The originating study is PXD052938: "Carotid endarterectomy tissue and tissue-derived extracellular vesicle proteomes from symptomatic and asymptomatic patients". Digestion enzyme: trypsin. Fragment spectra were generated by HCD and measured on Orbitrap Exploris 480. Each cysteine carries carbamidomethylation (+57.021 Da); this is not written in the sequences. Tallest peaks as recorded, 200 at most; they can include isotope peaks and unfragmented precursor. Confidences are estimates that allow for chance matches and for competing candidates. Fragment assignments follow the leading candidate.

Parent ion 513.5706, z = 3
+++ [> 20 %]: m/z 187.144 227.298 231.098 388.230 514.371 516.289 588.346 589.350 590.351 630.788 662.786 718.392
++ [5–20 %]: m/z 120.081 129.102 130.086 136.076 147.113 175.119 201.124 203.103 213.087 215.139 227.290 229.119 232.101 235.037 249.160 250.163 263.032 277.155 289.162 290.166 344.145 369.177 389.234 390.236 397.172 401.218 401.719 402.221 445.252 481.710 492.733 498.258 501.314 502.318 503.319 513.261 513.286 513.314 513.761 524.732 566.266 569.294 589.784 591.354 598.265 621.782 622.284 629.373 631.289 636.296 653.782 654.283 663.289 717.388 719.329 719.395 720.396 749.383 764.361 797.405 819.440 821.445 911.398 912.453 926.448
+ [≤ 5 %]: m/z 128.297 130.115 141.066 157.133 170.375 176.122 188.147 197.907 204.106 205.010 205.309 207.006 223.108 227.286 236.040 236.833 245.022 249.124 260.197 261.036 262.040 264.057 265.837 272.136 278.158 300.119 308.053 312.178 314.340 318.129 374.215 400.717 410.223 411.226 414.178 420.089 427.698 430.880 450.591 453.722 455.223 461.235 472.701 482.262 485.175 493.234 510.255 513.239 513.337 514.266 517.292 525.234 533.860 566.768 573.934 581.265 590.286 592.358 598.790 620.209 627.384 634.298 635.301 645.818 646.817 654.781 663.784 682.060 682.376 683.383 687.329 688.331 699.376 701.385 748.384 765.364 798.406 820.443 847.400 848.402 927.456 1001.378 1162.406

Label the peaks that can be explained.
147.113 y1+, 260.197 y2+, 764.361 y7+, 911.398 y8+, 524.732 y9++, 598.265 y10++, 662.786 y11++, 719.329 y12++, 215.139 b2+, 129.102 y1-H2O+, 130.086 y1-NH3+, 847.400 y8-CH4SO+, 492.733 y9-CH4SO++, 566.266 y10-CH4SO++, 630.788 y11-CH4SO++, 653.782 y11-H2O++, 687.329 y12-CH4SO++, 187.144 a2+, 414.178 int. EFH, 120.081 immonium F, 188.147 a2+ iso1, 493.234 y9-CH4SO++ iso1, 525.234 y9++ iso1, 566.768 y10-CH4SO++ iso1, 631.289 y11-CH4SO++ iso1, 654.283 y11-H2O++ iso1, 654.781 y11-H2O++ iso2, 663.289 y11++ iso1, 765.364 y7+ iso1, 848.402 y8-CH4SO+ iso1

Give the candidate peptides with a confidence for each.
TIEFHM(ox)GGNM(ox)ELK - confident, 99%

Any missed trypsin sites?
Zero missed sites.

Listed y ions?
y1, y2, y7, y8, y9, y10, y11 and y12.

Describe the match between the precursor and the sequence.
The m/z should be 513.5708 in theory, so the error is -0.3 ppm.

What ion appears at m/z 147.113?
Identity of m/z 147.113: y1+ - the last residue (K), charge 1+.